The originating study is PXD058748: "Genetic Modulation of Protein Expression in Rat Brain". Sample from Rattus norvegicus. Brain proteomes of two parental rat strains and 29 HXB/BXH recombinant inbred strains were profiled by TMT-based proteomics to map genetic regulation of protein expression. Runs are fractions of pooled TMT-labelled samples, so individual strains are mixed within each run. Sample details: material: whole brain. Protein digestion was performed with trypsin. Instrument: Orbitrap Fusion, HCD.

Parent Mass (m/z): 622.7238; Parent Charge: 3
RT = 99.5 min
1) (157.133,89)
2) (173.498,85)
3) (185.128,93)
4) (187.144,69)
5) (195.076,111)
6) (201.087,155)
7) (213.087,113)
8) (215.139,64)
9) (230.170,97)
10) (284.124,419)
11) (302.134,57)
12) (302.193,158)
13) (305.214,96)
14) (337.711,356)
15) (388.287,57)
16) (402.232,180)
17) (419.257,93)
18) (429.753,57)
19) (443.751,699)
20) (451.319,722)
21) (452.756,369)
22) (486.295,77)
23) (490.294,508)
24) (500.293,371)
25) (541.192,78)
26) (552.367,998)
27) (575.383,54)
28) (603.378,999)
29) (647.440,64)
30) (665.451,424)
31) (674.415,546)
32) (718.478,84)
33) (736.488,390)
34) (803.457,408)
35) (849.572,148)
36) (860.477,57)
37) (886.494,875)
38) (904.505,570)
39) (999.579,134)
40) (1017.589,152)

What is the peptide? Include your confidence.
(+304.21)-NAIAETIIALTK(+304.21)
Est. probability: 99%

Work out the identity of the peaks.
603.38 b3; 552.37 y2; 886.49 b6-H2O; 451.32 y1; 904.51 b6; 674.42 b4; 490.29 b2; 665.45 y3; 284.12 internal AET-H2O; 803.46 b5; 736.49 y4; 201.09 internal AE; 1017.59 b7; 849.57 y5; 999.58 b7-H2O; 305.21 tag ion; 419.26 b1; 185.13 internal AI; 157.13 internal AI-CO; 718.48 y4-H2O; 187.14 internal TI-CO; 647.44 y3-H2O; 215.14 internal TI; 302.13 internal AET; 575.38 a3

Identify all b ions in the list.
b1, b2, b3, b4, b5, b6 and b7.

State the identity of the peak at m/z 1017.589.
At m/z 1017.589: b7, corresponding to the first 7 residues (NAIAETI), charge 1+.